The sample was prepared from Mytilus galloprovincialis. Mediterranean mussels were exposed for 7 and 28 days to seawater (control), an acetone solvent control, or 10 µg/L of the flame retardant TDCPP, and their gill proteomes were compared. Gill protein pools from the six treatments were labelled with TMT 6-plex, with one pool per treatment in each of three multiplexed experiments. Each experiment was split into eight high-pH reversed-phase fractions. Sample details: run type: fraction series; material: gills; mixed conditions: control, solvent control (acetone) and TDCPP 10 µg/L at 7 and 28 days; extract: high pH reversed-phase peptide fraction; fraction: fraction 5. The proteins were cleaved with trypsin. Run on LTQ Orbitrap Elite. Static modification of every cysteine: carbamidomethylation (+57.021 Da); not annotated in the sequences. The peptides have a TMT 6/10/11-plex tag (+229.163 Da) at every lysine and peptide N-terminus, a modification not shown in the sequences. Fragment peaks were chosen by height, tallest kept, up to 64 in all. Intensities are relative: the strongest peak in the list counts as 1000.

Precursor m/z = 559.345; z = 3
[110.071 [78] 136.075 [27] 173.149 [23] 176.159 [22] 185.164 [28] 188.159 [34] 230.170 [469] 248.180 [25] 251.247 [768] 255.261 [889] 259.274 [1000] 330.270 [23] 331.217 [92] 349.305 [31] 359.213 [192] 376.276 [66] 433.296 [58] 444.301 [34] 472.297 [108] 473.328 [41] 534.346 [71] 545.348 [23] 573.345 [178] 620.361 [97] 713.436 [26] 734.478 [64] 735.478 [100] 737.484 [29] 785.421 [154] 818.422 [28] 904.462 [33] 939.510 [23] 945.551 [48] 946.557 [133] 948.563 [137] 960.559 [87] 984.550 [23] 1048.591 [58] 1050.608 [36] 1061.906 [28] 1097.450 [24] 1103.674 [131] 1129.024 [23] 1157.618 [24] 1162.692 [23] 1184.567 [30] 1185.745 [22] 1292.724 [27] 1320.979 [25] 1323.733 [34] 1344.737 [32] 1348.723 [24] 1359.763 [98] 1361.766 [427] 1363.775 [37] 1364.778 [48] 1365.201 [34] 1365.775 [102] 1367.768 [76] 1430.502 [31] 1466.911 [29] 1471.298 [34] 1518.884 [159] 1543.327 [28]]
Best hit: ELTPDKTGK
Est. probability: 99%
Calculated mass: 1675.0125 Da | Matched intensity: 23% | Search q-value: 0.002 | Source protein: LIM zinc-binding domain-containing protein (MGAL_10B005440, A0A8B6GV25) | Protein's organism: Mytilus galloprovincialis | Measured neutral mass: 1675.013 Da | Stretches of unproven order: P4-D5
Assigned peaks: 230.170 (intact tag); 331.217 (a1); 359.213 (b1); 376.276 (y1); 433.296 (y2); 444.301 (a2); 472.297 (b2); 534.346 (y3); 545.348 (a3); 573.345 (b3); 785.421 (b5); 1103.674 (y6)